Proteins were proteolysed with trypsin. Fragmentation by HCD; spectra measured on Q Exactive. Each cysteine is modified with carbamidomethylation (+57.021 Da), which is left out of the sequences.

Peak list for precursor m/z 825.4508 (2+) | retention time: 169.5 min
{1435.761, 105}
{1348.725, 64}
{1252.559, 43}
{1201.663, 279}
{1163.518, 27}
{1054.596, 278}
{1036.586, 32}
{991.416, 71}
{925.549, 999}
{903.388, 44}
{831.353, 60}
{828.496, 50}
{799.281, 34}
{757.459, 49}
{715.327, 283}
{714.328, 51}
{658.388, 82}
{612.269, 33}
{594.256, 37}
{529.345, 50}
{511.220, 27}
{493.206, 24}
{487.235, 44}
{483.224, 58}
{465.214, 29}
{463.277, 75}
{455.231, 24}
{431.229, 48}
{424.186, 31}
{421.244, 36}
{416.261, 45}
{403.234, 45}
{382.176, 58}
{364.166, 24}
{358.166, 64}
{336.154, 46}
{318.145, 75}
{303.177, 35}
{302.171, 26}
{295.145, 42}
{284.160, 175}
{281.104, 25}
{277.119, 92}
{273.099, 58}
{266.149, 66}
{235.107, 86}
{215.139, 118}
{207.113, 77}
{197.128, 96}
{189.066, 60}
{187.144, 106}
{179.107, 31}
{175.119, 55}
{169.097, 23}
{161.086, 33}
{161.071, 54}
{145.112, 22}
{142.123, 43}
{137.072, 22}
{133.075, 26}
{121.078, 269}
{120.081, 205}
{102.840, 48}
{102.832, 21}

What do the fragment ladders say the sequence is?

For precursor m/z 825.4508 and charge 2+: neutral mass 1648.887 Da.

Here is the y series, read from the C-terminus and starting from water plus a proton (19.018):
y1 175.119: +156.101 = R
y2 303.177: +128.058 = Q
y3 416.261: +113.084 = L/I
y4 529.345: +113.084 = L/I
y5 658.388: +129.043 = E
y6 757.459: +99.071 = V
y7 828.496: +71.037 = A
y8 925.549: +97.053 = P
y9 1054.596: +129.047 = E
y10 1201.663: +147.067 = F
y11 1348.725: +147.062 = F
y12 1435.761: +87.036 = S
What remains between the final y ion and the whole peptide (MH+)? 214.13 = perhaps L/I + T (order unknown)

b series, N-terminal end first, starting from the mass of a proton (1.007):
b2 215.139: +214.132 = perhaps L/I + T (order unknown)
b3 302.171: +87.032 = S

From these steps alone: [gap 214.132]SFFEPAVELLQR. Any L could be I.

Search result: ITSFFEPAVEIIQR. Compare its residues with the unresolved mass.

214.132 Da is IT, whose residues add up to 214.132.
Its calculated mass is 1648.882 Da, and the precursor gives 1648.887.

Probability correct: 0.99
Assignments:
- Imm-F, 120.081
- internal PA, 169.097
- y1, 175.119
- a2, 187.144
- b2-H2O, 197.128
- internal SF-CO, 207.113
- b2, 215.139
- internal SF, 235.107
- internal FE, 277.119
- b3-H2O, 284.160
- internal FF, 295.145
- b3, 302.171
- y2, 303.177
- internal TSF-H2O, 318.145
- internal TSF, 336.154
- internal SFF-H2O, 364.166
- internal SFF, 382.176
- y3, 416.261
- internal FFE, 424.186
- b4-H2O, 431.229
- y8++, 463.277
- internal TSFF, 483.224
- internal SFFE, 511.220
- y4, 529.345
- y5, 658.388
- y6, 757.459
- y7, 828.496
- y8, 925.549
- y9-H2O, 1036.586
- y9, 1054.596
- y10, 1201.663
- y11, 1348.725
- y12, 1435.761